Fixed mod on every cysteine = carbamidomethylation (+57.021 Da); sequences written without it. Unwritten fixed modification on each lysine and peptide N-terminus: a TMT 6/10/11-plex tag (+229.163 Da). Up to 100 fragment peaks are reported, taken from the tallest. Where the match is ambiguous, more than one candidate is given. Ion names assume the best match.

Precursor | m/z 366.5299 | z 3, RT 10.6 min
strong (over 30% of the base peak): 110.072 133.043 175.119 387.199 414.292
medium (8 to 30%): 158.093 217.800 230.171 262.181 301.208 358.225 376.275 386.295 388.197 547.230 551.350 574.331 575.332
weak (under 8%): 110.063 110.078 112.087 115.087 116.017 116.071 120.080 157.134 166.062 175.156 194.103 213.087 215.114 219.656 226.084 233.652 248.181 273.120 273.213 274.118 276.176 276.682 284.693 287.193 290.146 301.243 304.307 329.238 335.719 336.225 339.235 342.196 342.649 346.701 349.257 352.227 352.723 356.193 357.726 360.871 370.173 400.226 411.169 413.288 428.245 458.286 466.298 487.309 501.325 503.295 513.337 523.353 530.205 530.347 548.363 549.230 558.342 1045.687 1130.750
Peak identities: imm H 110.07; imm R-17 112.09; imm C(cam) 133.04; y(1)-17 158.09; y(1) 175.12; y(3)^2 194.10; int(PD) 213.09; intact tag 230.17; y(2)-17 273.12; a(1) 273.21; y(4)^2 274.12; b(3)^2 276.18; y(2) 290.15; b(1) 301.21; y(5)^2 342.65; b(4)^2 356.19; y(3)-17 370.17; a(2) 386.30; y(3) 387.20; b(2) 414.29; a(3) 523.35; y(4)-17 530.21; y(4) 547.23; b(3) 551.35
Ranked matches:
1. ALHCPDR | confident
Calculated mass: 1096.5651 Da
Error: +2.6 ppm
Backbone bonds with an ion: 6 of 6
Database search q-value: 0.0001
From protein: Family with sequence similarity 98, member C (Fam98c, F1LQ27)
Taxon: Rattus norvegicus
Measured neutral mass: 1096.568 Da

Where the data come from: Source organism: Rattus norvegicus. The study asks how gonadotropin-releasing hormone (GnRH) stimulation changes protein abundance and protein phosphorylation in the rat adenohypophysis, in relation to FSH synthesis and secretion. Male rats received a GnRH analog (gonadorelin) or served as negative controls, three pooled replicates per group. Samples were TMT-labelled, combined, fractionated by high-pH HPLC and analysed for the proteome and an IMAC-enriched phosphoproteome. Protease for the digest: trypsin. Tandem mass spectra were obtained on Q Exactive HF by means of HCD fragmentation.